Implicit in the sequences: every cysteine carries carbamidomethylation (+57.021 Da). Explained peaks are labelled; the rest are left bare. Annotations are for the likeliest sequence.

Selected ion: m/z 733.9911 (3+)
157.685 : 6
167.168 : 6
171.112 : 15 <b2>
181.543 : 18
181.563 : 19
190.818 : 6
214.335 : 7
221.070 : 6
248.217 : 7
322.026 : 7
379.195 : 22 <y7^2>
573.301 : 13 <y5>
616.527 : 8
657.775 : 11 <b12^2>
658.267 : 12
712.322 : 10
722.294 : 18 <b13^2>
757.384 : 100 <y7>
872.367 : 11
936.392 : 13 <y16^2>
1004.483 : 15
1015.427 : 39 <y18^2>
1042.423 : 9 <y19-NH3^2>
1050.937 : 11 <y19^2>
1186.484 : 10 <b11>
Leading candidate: VASAESCHSEQQEPSPTAER
Chance of being right: 90%
Competing matches: none in contention
PTMs: only the fixed ones
Formula: C87H138N28O37S
Monoisotopic mass: 2198.9498 Da
Precursor error: +0.7 ppm
Bond coverage: 7 of 19
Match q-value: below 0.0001
From protein: Alpha- and gamma-adaptin-binding protein p34 (Aagab, Q8R2R3)
Residues: 197-216
Order not fixed by the main ion series: S3-A4, E5-Q11, P14-S15, P16-R20

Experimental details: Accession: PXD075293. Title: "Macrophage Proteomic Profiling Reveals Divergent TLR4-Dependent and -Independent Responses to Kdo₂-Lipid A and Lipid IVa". The sample under study is from Mus musculus. Recorded for this sample: strain: immortalized bone-marrow-derived macrophages (iBMDM); material: cells; genotype: wild type; treatment: Pam3CSK4 priming then transfected Kdo2-lipid A (double stimulation); time: 6 h priming then 24 h transfection. Proteolysis: trypsin. Spectra were acquired by HCD fragmentation; the instrument was LTQ Orbitrap Elite.